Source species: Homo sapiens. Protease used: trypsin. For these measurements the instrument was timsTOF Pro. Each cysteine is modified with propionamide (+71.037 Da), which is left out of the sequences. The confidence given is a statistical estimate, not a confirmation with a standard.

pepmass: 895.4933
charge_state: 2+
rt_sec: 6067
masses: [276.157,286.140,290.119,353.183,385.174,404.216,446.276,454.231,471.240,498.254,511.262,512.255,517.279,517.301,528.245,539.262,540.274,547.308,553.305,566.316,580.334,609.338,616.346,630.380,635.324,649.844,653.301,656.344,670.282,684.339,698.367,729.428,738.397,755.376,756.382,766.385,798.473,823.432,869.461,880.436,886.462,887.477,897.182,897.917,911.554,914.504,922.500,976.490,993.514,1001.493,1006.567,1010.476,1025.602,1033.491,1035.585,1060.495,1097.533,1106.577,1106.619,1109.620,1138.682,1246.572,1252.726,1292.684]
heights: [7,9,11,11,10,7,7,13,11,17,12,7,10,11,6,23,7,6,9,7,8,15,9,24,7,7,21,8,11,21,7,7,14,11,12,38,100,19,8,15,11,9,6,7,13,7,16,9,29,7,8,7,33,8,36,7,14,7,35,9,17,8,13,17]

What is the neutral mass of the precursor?
The m/z less the proton mass (1.00728), all multiplied by 2, is 1788.972 Da.

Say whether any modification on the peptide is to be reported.
No reportable modification.

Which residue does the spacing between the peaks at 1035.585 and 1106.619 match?
Gap 71.034: alanine (A), residue mass 71.037.

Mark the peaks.
y(4): 446.276
y(5) +Y: 609.338
y(7) +DV: 823.432
y(8) +V: 922.500
y(9) +L: 1035.585
y(10) +A: 1106.619
y(11) +W: 1292.684
b(4): 385.174
b(5) +L: 498.254
b(6) +W: 684.339
b(7) +A: 755.376
a(6): 656.344
parent-H2O++: 886.462

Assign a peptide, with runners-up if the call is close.
TADPLWALVDVYGLTR
Estimated probability: 90%

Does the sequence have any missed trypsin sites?
None.